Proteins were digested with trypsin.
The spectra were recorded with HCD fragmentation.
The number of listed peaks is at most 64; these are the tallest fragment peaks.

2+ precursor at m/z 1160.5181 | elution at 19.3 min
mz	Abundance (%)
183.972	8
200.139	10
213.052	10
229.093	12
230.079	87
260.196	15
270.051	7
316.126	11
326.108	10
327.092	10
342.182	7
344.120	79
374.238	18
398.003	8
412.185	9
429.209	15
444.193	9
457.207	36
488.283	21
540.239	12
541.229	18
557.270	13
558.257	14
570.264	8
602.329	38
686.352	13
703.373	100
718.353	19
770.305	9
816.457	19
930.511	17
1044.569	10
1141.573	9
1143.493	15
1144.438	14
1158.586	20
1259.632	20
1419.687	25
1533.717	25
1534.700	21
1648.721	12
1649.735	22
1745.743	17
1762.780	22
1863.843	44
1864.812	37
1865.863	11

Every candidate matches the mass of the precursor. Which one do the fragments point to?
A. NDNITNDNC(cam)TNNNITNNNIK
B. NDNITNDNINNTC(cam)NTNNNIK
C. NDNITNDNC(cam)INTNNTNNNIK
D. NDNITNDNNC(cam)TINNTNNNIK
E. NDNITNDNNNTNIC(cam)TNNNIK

Choose A, NDNITNDNC(cam)TNNNITNNNIK. Looking at matched b and y ions, we get 18 for A, 14 for B, 15 for C, 14 for D and 14 for E.

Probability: 0.99
Ions assigned:
260.196 → y2
374.238 → y3
488.283 → y4
602.329 → y5
703.373 → y6
816.457 → y7
930.511 → y8
1158.586 → y10
1259.632 → y11
1419.687 → y12
1533.717 → y13
1648.721 → y14
1762.780 → y15
1863.843 → y16
230.079 → b2
344.120 → b3
457.207 → b4
558.257 → b5
686.352 → y6-NH3
1141.573 → y10-NH3
1745.743 → y15-NH3
213.052 → b2-NH3
326.108 → b3-H2O
327.092 → b3-NH3
540.239 → b5-H2O
541.229 → b5-NH3
770.305 → b7-NH3
1144.438 → b10-H2O
316.126 → a3
429.209 → a4
229.093 → internal-NN
1649.735 → y14 13C